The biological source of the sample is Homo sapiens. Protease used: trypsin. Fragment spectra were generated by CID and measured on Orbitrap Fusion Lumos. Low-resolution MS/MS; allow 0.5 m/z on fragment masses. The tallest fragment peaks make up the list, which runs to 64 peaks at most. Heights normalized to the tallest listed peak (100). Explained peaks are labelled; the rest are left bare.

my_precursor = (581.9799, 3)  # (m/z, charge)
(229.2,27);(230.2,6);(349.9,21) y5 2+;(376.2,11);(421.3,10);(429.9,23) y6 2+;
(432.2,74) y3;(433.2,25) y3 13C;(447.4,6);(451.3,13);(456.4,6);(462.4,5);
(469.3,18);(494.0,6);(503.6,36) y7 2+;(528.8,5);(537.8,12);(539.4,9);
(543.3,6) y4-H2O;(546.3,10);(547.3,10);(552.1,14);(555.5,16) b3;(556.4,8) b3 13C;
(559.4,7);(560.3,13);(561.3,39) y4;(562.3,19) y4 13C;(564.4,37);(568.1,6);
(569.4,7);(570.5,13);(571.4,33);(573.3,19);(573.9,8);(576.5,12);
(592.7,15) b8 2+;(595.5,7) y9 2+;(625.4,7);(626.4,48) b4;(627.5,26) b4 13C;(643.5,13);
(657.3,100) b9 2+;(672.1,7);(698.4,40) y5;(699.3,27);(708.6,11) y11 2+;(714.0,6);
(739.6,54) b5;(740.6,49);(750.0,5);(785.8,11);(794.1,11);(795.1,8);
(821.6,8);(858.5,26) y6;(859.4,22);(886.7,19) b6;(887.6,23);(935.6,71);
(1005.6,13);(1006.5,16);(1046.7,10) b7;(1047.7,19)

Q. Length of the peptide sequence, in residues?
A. A total of 12 residues.

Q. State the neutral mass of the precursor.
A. (m/z − 1.00728) × 3 = 1742.918 Da.

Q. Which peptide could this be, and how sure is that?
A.
* (tmt)-VLLALFC(cam)HEPC(cam)R - 0.99